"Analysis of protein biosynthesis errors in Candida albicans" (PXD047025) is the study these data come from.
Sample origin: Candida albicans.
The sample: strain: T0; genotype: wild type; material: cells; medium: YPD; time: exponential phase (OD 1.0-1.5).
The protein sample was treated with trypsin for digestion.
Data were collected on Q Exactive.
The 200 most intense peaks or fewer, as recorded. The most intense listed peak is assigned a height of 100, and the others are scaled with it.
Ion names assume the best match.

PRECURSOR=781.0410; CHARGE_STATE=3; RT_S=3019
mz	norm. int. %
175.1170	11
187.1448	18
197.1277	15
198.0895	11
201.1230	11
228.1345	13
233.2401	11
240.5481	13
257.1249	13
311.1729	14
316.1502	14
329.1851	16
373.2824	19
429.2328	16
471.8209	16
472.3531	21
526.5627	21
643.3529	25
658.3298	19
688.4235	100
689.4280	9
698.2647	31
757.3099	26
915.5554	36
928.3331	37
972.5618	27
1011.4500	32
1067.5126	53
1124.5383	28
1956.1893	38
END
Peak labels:
373.2824,y3 +LIK
187.1448,y3++
472.3531,y4 +V
688.4235,y6 +SE
915.5554,y9 +GGI
972.5618,y10 +G
329.1851,b3 +ITN
197.1277,b2-H2O
311.1729,b3-H2O
228.1345,int. GGI
316.1502,int. SEV
429.2328,int. ISEV
689.4280,y6 M+1
Candidates, best first:
* ITNPPNC[Carbamidomethyl]GGDGGDGGGGGISEVLIK 0.90
Modifications: carbamidomethylation on C7
Bonds covered: 6 of 24
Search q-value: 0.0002
Protein: Iron-sulfur cluster assembly protein (CAALFM_C702550CA, Q5AH78)
Measured neutral mass: 2340.101 Da